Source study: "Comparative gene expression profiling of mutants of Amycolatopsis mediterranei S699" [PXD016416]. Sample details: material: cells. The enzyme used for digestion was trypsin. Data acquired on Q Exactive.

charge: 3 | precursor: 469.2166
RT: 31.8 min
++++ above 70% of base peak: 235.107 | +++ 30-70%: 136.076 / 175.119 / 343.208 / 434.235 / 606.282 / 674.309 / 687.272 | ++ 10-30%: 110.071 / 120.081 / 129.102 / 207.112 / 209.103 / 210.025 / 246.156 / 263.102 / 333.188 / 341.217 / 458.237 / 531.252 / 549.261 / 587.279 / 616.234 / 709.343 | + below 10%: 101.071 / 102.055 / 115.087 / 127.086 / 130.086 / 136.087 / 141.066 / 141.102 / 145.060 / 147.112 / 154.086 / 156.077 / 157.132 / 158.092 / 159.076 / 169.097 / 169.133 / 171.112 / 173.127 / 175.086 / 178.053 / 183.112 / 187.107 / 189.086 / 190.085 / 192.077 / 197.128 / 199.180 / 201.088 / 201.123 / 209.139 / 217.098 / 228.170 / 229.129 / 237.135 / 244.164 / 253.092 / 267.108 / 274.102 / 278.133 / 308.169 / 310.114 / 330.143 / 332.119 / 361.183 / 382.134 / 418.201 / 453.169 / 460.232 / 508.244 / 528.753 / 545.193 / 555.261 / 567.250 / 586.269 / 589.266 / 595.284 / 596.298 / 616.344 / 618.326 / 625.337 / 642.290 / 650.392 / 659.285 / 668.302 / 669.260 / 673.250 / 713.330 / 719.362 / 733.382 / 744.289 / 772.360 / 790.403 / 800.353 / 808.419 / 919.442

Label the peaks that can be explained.
175.119	y1 +R
246.156	y2 +A
333.188	y3 +S
434.235	y4 +T
606.282	y5 +D[+57.0215]
719.362	y6 +I
790.403	y7 +A
919.442	y8 +E
528.753	y9^2 +H
586.269	y10^2 +D
235.107	b2 +AY
616.234	b5 +DHE
687.272	b6 +A
800.353	b7 +I
158.092	y1-17
229.129	y2-17
659.285	y11-17^2
217.098	b2-18
332.119	b3-18
669.260	b6-18
207.112	a2
772.360	a7
141.066	int. SA-18
159.076	int. SA
189.086	int. TS
201.088	int. EA
253.092	int. DH
267.108	int. HE
274.102	int. D[+57.0215]T
382.134	int. DHE
453.169	int. DHEA
102.055	Imm-E
110.071	Imm-H
136.076	Imm-Y

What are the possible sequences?
1. AYDHEAID[+57.0215]TSAR - 90%

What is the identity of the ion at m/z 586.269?
The ion observed at m/z 586.269 is y10^2. It represents the last 10 residues (DHEAIDTSAR), charge 2+.